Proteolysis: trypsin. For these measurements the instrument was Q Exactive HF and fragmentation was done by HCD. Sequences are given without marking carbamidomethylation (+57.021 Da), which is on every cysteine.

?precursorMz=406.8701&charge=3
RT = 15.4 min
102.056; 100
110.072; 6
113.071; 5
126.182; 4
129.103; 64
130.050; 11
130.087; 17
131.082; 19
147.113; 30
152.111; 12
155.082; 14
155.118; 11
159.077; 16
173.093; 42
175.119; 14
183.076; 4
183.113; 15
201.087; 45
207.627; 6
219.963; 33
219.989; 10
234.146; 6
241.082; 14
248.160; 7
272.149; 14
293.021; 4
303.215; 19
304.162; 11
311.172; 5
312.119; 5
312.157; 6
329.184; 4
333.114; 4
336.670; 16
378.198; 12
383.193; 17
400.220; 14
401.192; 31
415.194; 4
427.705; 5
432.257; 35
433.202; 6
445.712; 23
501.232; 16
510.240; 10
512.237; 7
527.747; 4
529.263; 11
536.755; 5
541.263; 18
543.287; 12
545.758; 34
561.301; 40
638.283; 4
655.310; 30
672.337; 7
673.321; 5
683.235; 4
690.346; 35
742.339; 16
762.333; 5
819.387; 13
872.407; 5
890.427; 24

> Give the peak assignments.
{"147.113": "y1 +K", "303.215": "y2 +R", "152.111": "y2^2", "432.257": "y3 +E", "561.301": "y4 +E", "690.346": "y5 +E", "819.387": "y6 +E", "890.427": "y7 +A", "445.712": "y7^2", "510.240": "y8^2 +E", "545.758": "y9^2 +A", "329.184": "b3 +KAE", "400.220": "b4 +A", "529.263": "b5 +E", "536.755": "b9^2", "129.103": "y1-H2O", "130.087": "y1-NH3", "207.627": "y3-H2O^2", "543.287": "y4-H2O", "272.149": "y4-H2O^2", "672.337": "y5-H2O", "673.321": "y5-NH3", "336.670": "y5-H2O^2", "872.407": "y7-H2O", "501.232": "y8-H2O^2", "183.113": "b2-NH3", "311.172": "b3-H2O", "312.157": "b3-NH3", "383.193": "b4-NH3", "512.237": "b5-NH3", "527.747": "b9-H2O^2", "401.192": "prec-NH3^3", "173.093": "int. AE-CO", "183.076": "int. AE-H2O", "201.087": "int. AE", "415.194": "int. EER", "102.056": "imm. E"}

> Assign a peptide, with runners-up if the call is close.
KAEAEEEERK (0.99)